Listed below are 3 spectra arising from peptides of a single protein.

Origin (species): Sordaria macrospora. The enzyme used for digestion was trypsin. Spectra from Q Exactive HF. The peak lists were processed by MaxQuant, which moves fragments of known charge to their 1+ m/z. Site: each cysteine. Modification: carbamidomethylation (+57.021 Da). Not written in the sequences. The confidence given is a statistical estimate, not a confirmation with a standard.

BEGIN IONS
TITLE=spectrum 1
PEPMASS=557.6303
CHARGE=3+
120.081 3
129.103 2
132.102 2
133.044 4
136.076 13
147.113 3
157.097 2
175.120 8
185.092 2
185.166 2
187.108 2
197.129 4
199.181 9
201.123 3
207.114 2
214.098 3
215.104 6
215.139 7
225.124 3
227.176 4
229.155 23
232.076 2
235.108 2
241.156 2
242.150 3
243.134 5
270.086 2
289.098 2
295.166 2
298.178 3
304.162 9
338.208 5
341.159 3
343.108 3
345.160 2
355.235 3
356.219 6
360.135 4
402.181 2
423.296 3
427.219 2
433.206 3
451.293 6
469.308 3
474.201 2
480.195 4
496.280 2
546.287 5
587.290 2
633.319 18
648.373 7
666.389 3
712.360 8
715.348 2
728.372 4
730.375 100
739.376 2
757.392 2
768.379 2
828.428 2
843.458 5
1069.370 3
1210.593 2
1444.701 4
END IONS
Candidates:
1) EILIQCALPSLEER, 0.99
Peak identities: 175.120 is y1, 304.162 is y2, 433.206 is y3, 546.287 is y4, 633.319 is y5, 730.375 is y6, 843.458 is y7, 243.134 is b2, 356.219 is b3, 469.308 is b4, 757.392 is b6, 828.428 is b7, 712.360 is y6-H2O, 225.124 is b2-H2O, 338.208 is b3-H2O, 451.293 is b4-H2O, 739.376 is b6-H2O, 215.139 is a2, 157.097 is internal-PS-CO, 185.092 is internal-PS, 199.181 is internal-IL-CO, 201.123 is internal-SL, 227.176 is internal-IL, 232.076 is internal-CA, 242.150 is internal-IQ, 289.098 is internal-QC, 298.178 is internal-LPS, 345.160 is internal-CAL, 355.235 is internal-LIQ, 360.135 is internal-QCA, 402.181 is internal-IQC, 427.219 is internal-PSLE, 133.044 is immonium C(cam)

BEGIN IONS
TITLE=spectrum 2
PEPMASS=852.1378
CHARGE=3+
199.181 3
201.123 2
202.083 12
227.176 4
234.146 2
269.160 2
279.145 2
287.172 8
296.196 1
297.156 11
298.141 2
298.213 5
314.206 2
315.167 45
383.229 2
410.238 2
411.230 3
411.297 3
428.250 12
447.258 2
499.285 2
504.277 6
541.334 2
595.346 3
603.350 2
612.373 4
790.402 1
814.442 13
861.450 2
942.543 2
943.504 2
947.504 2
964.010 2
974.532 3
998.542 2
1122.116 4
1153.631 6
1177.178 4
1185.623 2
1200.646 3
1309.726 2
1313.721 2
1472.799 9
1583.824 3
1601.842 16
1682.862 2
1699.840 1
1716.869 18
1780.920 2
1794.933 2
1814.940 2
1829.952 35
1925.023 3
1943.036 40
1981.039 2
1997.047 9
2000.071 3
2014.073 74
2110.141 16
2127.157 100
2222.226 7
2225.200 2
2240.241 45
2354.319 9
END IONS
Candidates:
1) NSLILAILDEYRPNKPNVGNVSK, 0.99
Peak identities: 234.146 is y2, 447.258 is y4, 504.277 is y5, 603.350 is y6, 814.442 is y8, 942.543 is y9, 1153.631 is y11, 1309.726 is y12, 1472.799 is y13, 1601.842 is y14, 1716.869 is y15, 1829.952 is y16, 1943.036 is y17, 2014.073 is y18, 2127.157 is y19, 2240.241 is y20, 202.083 is b2, 315.167 is b3, 428.250 is b4, 541.334 is b5, 612.373 is b6, 1583.824 is y14-H2O, 1699.840 is y15-NH3, 1925.023 is y17-H2O, 1997.047 is y18-NH3, 998.542 is y18-H2O(2+), 2110.141 is y19-NH3, 297.156 is b3-H2O, 298.141 is b3-NH3, 410.238 is b4-H2O, 595.346 is b6-NH3, 287.172 is a3, 199.181 is internal-LI-CO, 201.123 is internal-SL, 227.176 is internal-LI, 296.196 is internal-SLI-H2O, 298.213 is internal-ILA, 314.206 is internal-SLI, 411.297 is internal-LILA

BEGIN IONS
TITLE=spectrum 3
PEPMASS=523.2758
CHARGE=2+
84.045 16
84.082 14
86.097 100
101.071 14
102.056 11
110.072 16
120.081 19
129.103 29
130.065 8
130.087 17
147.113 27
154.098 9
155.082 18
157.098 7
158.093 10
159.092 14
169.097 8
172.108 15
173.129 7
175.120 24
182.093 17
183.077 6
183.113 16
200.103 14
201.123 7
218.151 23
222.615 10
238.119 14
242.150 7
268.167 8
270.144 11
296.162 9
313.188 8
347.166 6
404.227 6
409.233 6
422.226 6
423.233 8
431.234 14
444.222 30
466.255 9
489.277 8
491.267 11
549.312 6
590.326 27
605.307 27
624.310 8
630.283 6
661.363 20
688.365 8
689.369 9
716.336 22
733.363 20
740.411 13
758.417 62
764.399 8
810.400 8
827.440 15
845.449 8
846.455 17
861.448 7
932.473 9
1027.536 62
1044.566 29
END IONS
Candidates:
1) QAIQNSWAK, 0.99
Peak identities: 147.113 is y1, 218.151 is y2, 404.227 is y3, 491.267 is y4, 605.307 is y5, 733.363 is y6, 846.455 is y7, 200.103 is b2, 313.188 is b3, 129.103 is y1-H2O, 130.087 is y1-NH3, 201.123 is y2-NH3, 716.336 is y6-NH3, 182.093 is b2-H2O, 183.077 is b2-NH3, 296.162 is b3-NH3, 423.233 is b4-H2O, 624.310 is b6-H2O, 810.400 is b7-H2O, 101.071 is a1, 172.108 is a2, 84.045 is immonium Q-NH3, 84.082 is immonium K-NH3, 86.097 is immonium L/I, 159.092 is immonium W

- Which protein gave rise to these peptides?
  Biotin carboxylase (SMACR_09567, A0A8S8ZG96).